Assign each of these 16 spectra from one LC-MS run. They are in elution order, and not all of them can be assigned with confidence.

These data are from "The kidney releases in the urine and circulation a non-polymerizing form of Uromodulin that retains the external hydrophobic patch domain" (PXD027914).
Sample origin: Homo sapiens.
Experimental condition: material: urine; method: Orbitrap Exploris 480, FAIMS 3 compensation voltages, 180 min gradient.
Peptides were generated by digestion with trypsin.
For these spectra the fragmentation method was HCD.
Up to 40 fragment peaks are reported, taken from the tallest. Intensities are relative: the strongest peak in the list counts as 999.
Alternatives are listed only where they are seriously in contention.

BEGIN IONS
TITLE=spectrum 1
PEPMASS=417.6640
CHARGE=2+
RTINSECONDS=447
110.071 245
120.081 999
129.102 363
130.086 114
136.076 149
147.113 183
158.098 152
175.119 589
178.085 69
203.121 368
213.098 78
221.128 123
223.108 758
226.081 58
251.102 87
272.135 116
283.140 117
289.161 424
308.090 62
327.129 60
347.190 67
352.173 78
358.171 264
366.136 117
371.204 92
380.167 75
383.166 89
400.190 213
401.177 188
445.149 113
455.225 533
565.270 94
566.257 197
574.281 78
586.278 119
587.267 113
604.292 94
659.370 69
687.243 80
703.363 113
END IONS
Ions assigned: 120.081 imm F | 110.071 imm H | 445.149 y3 | 687.243 y6 | 308.090 y2
Rank 1: FGGQHC[Carbamidomethyl]E
Conf.: tentative
Neutral mass: 833.313 Da

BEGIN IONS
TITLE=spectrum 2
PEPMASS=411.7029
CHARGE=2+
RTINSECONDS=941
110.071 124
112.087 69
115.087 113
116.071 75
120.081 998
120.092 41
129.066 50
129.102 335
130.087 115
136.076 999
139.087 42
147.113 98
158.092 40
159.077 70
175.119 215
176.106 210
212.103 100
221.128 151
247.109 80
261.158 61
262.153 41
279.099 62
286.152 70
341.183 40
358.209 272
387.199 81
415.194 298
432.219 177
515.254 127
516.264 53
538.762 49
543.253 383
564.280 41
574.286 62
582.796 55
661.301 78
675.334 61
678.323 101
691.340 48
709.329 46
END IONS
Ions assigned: 120.081 imm F | 129.102 y1-H2O | 358.209 y3 | 221.128 a2 | 130.087 y1-NH3 | 147.113 y1 | 574.286 y5 | 675.334 y6 | 261.158 y2 | 341.183 y3-NH3
Rank 1: FTTDPNK
Conf.: fairly confident
Backbone bonds with an ion: 5 of 6
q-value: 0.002
Neutral mass: 821.391 Da
Cleavage: one end was not made by the enzyme
Residues whose order the peaks leave open: T3-D4

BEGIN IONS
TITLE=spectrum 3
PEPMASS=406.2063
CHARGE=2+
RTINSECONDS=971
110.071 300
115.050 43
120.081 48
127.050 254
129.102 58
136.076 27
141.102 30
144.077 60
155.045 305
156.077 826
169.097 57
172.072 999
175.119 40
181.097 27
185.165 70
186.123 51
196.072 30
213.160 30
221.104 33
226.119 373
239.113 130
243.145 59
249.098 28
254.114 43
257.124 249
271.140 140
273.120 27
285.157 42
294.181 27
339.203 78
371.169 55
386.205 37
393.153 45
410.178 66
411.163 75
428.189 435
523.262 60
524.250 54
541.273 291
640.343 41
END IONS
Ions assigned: 172.072 b2 | 156.077 y1 | 428.189 y4 | 155.045 b2-NH3 | 110.071 imm H | 541.273 y5 | 257.124 y2 | 271.140 b3 | 239.113 y2-H2O | 411.163 y4-NH3 | 185.165 VL-CO internal | 410.178 y4-H2O | 144.077 a2 | 523.262 y5-H2O | 243.145 a3 | 371.169 y3 | 524.250 y5-NH3 | 254.114 b3-NH3 | 285.157 LGN internal | 640.343 y6 | 386.205 LGNT internal | 213.160 VL internal | 273.120 GNT internal
Rank 1: GNVLGNTH
Conf.: confident
Backbone bonds with an ion: 6 of 7
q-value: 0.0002
Neutral mass: 810.398 Da
Cleavage: one end was not made by the enzyme
Residues whose order the peaks leave open: G1-N2

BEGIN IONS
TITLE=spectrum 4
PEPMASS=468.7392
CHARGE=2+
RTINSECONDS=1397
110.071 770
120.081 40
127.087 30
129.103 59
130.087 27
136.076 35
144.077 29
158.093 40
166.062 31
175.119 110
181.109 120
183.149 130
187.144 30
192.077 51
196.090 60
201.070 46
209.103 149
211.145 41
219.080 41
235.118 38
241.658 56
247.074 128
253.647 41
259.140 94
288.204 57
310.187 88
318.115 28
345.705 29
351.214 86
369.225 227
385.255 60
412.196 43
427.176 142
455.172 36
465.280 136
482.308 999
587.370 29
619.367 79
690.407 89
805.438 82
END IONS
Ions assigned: 482.308 y4 | 110.071 imm H | 209.103 AH internal | 427.176 a4 | 465.280 y4-NH3 | 247.074 b2 | 181.109 AH-CO internal | 690.407 y6 | 310.187 y5++ | 351.214 PPR internal | 805.438 y7 | 619.367 y5 | 385.255 y3 | 288.204 y2 | 241.658 y4++ | 219.080 a2 | 235.118 HP internal | 455.172 b4 | 345.705 y6++ | 318.115 b3
Rank 1: MDAHPPRL
Conf.: confident
Backbone bonds with an ion: 6 of 7
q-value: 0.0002
Neutral mass: 935.464 Da
Cleavage: one end was not made by the enzyme
Residues whose order the peaks leave open: R7-L8

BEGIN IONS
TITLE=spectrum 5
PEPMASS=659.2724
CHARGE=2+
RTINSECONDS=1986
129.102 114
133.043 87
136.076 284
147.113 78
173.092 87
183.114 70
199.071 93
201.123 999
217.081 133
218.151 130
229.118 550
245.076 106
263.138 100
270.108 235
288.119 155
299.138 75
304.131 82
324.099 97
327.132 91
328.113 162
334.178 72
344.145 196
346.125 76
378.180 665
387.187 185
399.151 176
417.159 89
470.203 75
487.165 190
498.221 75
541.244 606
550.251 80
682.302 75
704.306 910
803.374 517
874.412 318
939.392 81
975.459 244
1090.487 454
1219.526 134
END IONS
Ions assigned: 136.076 imm Y | 133.043 imm C(cam) | 304.131 b3-H2O | 939.392 y8 | 470.203 y8++ | 682.302 y6
Rank 1: YSAGPC[Carbamidomethyl]MGMTSR
Conf.: tentative
Neutral mass: 1316.530 Da

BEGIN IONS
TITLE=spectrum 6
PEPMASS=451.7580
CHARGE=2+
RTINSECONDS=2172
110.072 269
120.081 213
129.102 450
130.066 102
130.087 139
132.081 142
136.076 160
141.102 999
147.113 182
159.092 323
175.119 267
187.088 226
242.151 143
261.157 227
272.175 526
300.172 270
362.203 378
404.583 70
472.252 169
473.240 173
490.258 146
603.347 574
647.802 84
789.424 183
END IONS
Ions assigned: 603.347 y5 | 272.175 a2 | 129.102 y1-H2O | 362.203 y3 | 159.092 imm W | 300.172 b2 | 261.157 y2 | 789.424 y6 | 147.113 y1 | 473.240 y4-NH3 | 472.252 y4-H2O | 490.258 y4 | 242.151 LQ internal | 130.087 y1-NH3
Rank 1: LWLQTNK
Conf.: confident
Backbone bonds with an ion: 6 of 6
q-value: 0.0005
Neutral mass: 901.501 Da
Cleavage: one end was not made by the enzyme
Residues whose order the peaks leave open: none

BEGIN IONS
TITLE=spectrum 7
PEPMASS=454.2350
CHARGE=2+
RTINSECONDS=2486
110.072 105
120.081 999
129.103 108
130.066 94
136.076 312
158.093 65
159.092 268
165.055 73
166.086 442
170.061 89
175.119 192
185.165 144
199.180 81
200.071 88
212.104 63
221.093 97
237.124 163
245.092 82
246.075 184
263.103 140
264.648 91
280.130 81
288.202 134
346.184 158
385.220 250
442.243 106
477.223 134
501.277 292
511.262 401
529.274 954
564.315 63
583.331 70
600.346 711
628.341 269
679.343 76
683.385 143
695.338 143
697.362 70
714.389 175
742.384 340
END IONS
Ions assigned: 120.081 imm F | 529.274 b5 | 600.346 a6 | 166.086 y1 | 511.262 b5-H2O | 742.384 b7 | 501.277 a5 | 628.341 b6 | 385.220 b3 | 714.389 a7 | 263.103 y2-NH3 | 442.243 b4 | 280.130 y2
Rank 1: RLDGSVNF
Conf.: confident
Backbone bonds with an ion: 5 of 7
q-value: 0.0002
Neutral mass: 906.455 Da
Cleavage: one end was not made by the enzyme
Residues whose order the peaks leave open: R1-D3

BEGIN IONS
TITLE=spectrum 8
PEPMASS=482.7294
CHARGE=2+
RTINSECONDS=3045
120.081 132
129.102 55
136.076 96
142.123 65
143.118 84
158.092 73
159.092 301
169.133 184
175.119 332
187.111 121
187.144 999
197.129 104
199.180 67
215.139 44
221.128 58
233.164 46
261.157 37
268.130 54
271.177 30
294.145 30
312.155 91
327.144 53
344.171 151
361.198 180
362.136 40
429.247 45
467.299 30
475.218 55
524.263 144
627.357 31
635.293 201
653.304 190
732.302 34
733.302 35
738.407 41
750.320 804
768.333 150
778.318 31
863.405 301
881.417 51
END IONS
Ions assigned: 187.144 a2 | 750.320 y5 | 175.119 y1 | 159.092 imm W | 863.405 y6 | 635.293 y4-H2O | 653.304 y4 | 361.198 y2 | 344.171 y2-NH3 | 524.263 y3 | 197.129 b2-H2O | 136.076 imm Y | 312.155 b3 | 158.092 y1-NH3 | 215.139 b2 | 294.145 b3-H2O
Rank 1: TLD[Dehydrated]EYWR
Conf.: fairly confident
Backbone bonds with an ion: 6 of 6
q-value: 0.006
Neutral mass: 963.444 Da
Residues whose order the peaks leave open: none

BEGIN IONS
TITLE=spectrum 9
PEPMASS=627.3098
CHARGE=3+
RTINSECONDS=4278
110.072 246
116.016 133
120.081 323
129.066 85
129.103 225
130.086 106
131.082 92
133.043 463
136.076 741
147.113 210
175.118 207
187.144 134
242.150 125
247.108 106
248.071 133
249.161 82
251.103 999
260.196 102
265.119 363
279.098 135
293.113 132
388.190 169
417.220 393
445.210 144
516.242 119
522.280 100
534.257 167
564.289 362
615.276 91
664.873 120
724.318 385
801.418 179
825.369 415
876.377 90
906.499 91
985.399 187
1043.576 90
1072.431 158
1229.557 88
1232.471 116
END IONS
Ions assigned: 251.103 a2 | 136.076 imm Y | 110.072 imm H | 129.103 y1-H2O | 147.113 y1 | 801.418 y15++ | 279.098 b2 | 187.144 y3++ | 664.873 y12++ | 130.086 y1-NH3 | 260.196 y2 | 522.280 y9++ | 906.499 y8 | 1043.576 y9
Rank 1: DYSADTLAHHN[Ammonia-loss]DIALLK
Conf.: doubtful
Neutral mass: 1878.908 Da

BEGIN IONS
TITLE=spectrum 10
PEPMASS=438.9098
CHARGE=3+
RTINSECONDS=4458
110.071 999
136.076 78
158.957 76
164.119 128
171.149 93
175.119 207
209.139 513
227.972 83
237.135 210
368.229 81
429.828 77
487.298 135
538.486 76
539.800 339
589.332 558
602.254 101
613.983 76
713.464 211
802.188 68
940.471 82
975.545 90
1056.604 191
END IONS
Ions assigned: 110.071 imm H | 589.332 y10++ | 209.139 a2 | 539.800 y9++ | 713.464 y6 | 237.135 b2 | 175.119 y1 | 487.298 y4 | 602.254 b5
Rank 1: HVVEDLIAQIR with a sodium ion in place of a proton (+21.982 Da); the site is not settled
Conf.: fairly confident
Neutral mass: 1313.708 Da

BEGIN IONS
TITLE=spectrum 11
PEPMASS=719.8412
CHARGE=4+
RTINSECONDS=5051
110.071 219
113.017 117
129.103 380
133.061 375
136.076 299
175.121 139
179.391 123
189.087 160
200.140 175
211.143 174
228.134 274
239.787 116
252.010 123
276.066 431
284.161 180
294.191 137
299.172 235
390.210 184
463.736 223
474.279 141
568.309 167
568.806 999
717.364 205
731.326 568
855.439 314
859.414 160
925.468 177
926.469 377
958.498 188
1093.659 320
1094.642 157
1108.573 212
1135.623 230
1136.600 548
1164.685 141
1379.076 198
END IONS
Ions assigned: 731.326 y6 | 276.066 b2 | 136.076 imm Y | 110.071 imm H | 958.498 y8 | 390.210 y3 | 859.414 y7 | 175.121 y1
Rank 1: DC[Carbamidomethyl]LQALEDGHDTSSIYLVKPEN[Deamidated]TNR
Conf.: leaning
Lower-ranked matches: DC[Carbamidomethyl]LQALEDGHDTSSIYLVKPENTN[Deamidated]R, doubtful
The doubt is over which residue is modified.
Neutral mass: 2875.336 Da

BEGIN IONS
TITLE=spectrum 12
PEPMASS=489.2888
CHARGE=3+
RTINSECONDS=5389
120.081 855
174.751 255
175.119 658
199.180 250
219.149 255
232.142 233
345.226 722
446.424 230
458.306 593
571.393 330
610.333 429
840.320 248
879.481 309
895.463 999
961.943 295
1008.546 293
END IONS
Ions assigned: 895.463 b8 | 345.226 y3 | 175.119 y1 | 458.306 y4 | 610.333 b5 | 571.393 y5 | 1008.546 b9 | 232.142 y2
Rank 1: LQRPDLGDLLLGR
Conf.: confident
Backbone bonds with an ion: 6 of 12
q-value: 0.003
Neutral mass: 1464.845 Da
Cleavage: one end was not made by the enzyme
Residues whose order the peaks leave open: L1-D5, L6-D8

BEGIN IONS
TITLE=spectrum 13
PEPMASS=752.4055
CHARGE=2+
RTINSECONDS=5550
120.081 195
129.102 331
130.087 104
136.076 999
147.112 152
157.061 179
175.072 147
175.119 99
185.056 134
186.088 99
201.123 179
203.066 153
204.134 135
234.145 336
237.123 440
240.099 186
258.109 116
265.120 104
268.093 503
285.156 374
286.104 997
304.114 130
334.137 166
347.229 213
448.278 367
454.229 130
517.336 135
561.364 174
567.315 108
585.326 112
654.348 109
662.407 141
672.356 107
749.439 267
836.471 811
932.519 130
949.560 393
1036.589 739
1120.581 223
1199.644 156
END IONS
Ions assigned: 285.156 b3 | 129.102 a2 | 1120.581 y11 | 147.112 y1 | 204.134 y2 | 517.336 y5 | 932.519 y9 | 130.087 y1-NH3
Rank 1: VGQVGMAC[Carbamidomethyl]AISILGK
Conf.: fairly confident
Backbone bonds with an ion: 6 of 14
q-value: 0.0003
Neutral mass: 1502.796 Da
Cleavage: one end was not made by the enzyme
Residues whose order the peaks leave open: V1-Q3, G5-M6, A7-I10, S11-L13

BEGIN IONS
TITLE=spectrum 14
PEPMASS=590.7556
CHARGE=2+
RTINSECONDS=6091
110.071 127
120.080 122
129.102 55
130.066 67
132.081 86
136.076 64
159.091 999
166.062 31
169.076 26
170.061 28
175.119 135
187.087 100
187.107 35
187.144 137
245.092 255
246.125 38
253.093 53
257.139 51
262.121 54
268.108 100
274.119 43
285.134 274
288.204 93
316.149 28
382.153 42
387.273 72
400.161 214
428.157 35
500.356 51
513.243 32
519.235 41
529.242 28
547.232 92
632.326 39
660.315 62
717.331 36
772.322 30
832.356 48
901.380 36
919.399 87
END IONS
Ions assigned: 159.091 imm W | 285.134 b2 | 400.161 b3 | 110.071 imm H | 120.080 imm F | 547.232 b4 | 919.399 b8 | 660.315 b5 | 262.121 y2 | 253.093 HD internal | 257.139 a2 | 832.356 b7 | 274.119 SW internal | 382.153 b3-H2O | 519.235 a4 | 246.125 SW-CO internal | 901.380 b8-H2O | 717.331 b6 | 513.243 HDFL internal
Rank 1: FHDFLGDSWG
Conf.: confident
Backbone bonds with an ion: 7 of 9
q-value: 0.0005
Neutral mass: 1179.497 Da
Cleavage: one end was not made by the enzyme
Residues whose order the peaks leave open: F1-H2, W9-G10

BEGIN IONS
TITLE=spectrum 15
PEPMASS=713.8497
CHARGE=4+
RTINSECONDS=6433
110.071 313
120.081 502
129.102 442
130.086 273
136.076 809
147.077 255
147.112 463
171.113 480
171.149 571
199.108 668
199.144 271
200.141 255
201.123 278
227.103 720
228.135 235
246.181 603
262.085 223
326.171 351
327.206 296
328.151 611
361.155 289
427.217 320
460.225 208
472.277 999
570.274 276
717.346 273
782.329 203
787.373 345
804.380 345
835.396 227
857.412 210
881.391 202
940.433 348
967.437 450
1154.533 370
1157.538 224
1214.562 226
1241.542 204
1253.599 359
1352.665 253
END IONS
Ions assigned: 136.076 imm Y | 171.149 a2 | 120.081 imm F | 967.437 y8 | 804.380 y7 | 110.071 imm H | 327.206 b3 | 570.274 y5 | 717.346 y6 | 199.144 b2 | 835.396 y15++ | 1157.538 y21++
Rank 1: VVQVLATDLDEGPNGEIIYSFGSHNR + a sodium ion in place of a proton (+21.982 Da) (site open)
Conf.: tentative
Neutral mass: 2851.370 Da

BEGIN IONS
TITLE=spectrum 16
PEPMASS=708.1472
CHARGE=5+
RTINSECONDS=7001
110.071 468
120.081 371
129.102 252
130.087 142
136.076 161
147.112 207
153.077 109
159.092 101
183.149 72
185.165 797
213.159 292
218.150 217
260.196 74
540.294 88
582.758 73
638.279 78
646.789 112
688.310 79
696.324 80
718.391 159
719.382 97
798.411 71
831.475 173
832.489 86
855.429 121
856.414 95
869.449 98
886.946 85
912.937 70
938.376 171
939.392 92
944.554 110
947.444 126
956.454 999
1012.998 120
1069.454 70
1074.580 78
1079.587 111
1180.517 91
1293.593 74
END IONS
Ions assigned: none
Rank 1: unknown
Neutral mass: 3535.700 Da